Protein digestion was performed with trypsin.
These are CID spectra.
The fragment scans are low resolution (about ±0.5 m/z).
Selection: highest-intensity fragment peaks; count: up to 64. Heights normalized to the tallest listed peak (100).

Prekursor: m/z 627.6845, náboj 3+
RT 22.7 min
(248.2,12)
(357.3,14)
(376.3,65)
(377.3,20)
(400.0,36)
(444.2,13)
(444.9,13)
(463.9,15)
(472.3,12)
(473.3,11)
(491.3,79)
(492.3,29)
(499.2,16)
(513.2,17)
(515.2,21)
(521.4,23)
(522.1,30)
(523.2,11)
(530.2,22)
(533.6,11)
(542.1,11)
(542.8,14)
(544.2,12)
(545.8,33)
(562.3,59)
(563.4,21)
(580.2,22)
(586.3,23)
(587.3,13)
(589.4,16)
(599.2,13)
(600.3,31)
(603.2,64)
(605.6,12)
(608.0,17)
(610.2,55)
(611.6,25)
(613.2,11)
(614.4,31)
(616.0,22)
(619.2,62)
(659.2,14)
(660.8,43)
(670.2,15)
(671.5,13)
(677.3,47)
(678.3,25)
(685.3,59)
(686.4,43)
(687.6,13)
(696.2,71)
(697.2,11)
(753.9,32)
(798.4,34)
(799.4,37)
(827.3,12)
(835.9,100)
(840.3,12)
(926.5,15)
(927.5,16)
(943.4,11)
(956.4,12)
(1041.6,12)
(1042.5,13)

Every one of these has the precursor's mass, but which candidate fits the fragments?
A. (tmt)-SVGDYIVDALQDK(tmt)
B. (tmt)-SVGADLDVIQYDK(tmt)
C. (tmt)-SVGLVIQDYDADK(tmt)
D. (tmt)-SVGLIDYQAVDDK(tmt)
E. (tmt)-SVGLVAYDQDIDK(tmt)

Option: C; peptide: (tmt)-SVGLVIQDYDADK(tmt).

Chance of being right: 99%
Fragment annotation: y1+ at 376.3, y1+ 13C at 377.3, b6++ at 400.0, b7++ at 463.9, y2+ at 491.3, y2+ 13C at 492.3, b8++ at 521.4, y7++ at 542.1, y3+ at 562.3, y3+ 13C at 563.4, b4+ at 586.3, b9++ at 603.2, y4-H2O+ at 659.2, b10++ at 660.8, y4+ at 677.3, y4+ 13C at 678.3, b5+ at 685.3, b11++ at 696.2, b12++ at 753.9, b6+ at 798.4, y5+ at 840.3, b7+ at 926.5, b8+ at 1041.6